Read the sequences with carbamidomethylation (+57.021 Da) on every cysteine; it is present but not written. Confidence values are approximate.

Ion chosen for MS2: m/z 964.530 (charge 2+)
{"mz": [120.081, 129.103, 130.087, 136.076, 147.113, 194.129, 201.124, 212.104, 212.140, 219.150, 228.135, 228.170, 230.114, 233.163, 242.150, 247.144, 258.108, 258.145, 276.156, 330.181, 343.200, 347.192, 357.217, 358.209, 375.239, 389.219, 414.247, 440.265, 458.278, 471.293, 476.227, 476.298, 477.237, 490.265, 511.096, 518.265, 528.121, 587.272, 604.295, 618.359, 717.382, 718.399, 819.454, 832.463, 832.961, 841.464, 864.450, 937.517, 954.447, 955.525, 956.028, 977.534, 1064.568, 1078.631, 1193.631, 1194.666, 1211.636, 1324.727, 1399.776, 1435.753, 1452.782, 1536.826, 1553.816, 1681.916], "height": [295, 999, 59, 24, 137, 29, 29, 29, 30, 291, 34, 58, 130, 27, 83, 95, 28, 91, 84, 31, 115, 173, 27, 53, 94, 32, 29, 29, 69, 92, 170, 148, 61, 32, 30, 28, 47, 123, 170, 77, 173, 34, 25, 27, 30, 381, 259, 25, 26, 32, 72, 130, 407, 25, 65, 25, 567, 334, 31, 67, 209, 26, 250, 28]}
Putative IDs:
1. FVKTQLFSLFIQEAEK (99%)
Formula: C92H142N20O25
Share of listed intensity explained: 87%
Cleavages seen: 13 of 15
From protein: DENN domain-containing protein 2D (DENND2D, Q9H6A0)
Protein's organism: Homo sapiens
Observed mass: 1927.045 Da
Order taken from the database: F1-V2, Q12-E13
Peak annotations: {"F immonium": 120.081, "y1-H2O": 129.103, "y1-NH3": 130.087, "y1": 147.113, "int(SL)": 201.124, "int(TQ-H2O)": 212.104, "a2": 219.150, "int(VK)": 228.170, "int(TQ)": 230.114, "int(QL)": 242.150, "b2": 247.144, "int(QE)": 258.108, "y2-H2O": 258.145, "y2": 276.156, "int(TQL)": 343.200, "y3": 347.192, "b3-NH3": 358.209, "b3": 375.239, "int(QLF)": 389.219, "b4-H2O": 458.278, "int(KTQL)": 471.293, "int(TQLF)": 490.265, "int(FIQE)": 518.265, "y5-NH3": 587.272, "y5": 604.295, "y6": 717.382, "b12-NH3++": 718.399, "y14-H2O++": 832.463, "y14-NH3++": 832.961, "y14++": 841.464, "y7": 864.450, "p-H2O++": 955.525, "p-NH3++": 956.028, "y8": 977.534, "y9": 1064.568, "y10-H2O": 1193.631, "b10-NH3": 1194.666, "y10": 1211.636, "y11": 1324.727, "y12-NH3": 1435.753, "y12": 1452.782, "y13": 1553.816, "y14": 1681.916}

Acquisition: The sample was obtained from Homo sapiens. Proteolysis was carried out with trypsin. The experiment used HCD for fragmentation.